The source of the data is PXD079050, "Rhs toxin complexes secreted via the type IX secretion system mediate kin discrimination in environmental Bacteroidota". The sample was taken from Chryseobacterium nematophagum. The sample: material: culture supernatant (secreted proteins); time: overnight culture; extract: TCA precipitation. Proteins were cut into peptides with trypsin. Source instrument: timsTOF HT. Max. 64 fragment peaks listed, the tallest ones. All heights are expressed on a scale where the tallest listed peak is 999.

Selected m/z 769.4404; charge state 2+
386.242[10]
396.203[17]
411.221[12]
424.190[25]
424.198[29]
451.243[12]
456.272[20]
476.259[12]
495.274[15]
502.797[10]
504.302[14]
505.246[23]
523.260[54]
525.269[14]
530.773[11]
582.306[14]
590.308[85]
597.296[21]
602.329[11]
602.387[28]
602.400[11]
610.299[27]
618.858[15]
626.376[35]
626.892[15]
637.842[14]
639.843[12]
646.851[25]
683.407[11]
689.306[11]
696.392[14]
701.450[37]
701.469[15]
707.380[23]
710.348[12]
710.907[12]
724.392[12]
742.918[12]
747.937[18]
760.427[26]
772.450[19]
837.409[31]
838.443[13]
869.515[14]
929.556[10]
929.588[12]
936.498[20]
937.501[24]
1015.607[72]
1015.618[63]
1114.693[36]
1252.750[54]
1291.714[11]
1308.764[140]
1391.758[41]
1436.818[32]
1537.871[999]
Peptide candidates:
- TQGHVSNIVKDIVK (very high)
Chemical formula: C67H116N20O21
Bond coverage: 11 of 13
Precursor neutral mass: 1536.866 Da
Residues the ladder does not order: N7-I8, K10-D11
Ion assignments: [(424.190, "b4"), (505.246, "b5-H2O"), (523.260, "b5"), (590.308, "b11++"), (602.387, "y5"), (610.299, "b6"), (626.376, "y11++"), (637.842, "b12-H2O++"), (646.851, "b12++"), (696.392, "b13++"), (701.450, "y6"), (760.427, "parent-H2O++"), (837.409, "b8"), (936.498, "b9"), (937.501, "b9 isotope"), (1015.618, "y9"), (1114.693, "y10"), (1291.714, "y12-NH3"), (1308.764, "y12"), (1391.758, "b13"), (1436.818, "y13"), (1537.871, "parent")]